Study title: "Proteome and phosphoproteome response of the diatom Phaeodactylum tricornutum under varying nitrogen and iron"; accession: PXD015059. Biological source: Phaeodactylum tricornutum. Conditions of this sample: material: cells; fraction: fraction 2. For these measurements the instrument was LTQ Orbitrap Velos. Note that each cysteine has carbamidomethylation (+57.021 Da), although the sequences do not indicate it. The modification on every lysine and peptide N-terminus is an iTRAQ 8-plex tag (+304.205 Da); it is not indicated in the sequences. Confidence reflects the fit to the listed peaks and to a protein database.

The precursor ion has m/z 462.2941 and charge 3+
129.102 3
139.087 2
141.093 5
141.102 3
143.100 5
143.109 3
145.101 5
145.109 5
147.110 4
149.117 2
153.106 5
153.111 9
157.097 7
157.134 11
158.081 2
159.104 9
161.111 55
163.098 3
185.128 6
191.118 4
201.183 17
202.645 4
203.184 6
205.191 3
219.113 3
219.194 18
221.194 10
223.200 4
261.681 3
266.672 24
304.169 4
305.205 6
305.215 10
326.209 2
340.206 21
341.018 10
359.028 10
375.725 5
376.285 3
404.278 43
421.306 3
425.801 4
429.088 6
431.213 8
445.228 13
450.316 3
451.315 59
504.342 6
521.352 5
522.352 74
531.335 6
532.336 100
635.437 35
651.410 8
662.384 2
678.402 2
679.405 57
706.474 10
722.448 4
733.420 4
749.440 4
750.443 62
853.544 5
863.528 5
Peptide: VQFALAK
Estimated probability: 0.99
Runners-up: -
Mods: only the fixed ones
Calculated monoisotopic mass: 1383.8699 Da
Mass error: -6.8 ppm
Matched intensity: 61%
Cleavages seen: 6 of 6
Neutral mass: 1383.860 Da
Residues the ladder does not order: none
Peak identities:
- int AL-CO, 157.134
- int AL, 185.128
- int FA-CO, 191.118
- int FA, 219.113
- y2++, 261.681
- whole tag, 305.215
- a1+, 376.285
- b1+, 404.278
- y1+, 451.315
- a2+, 504.342
- y2+, 522.352
- b2+, 532.336
- y3+, 635.437
- a3+, 651.410
- b3-NH3+, 662.384
- b3+, 679.405
- y4+, 706.474
- a4+, 722.448
- b4-NH3+, 733.420
- b4+, 750.443
- y5+, 853.544
- b5+, 863.528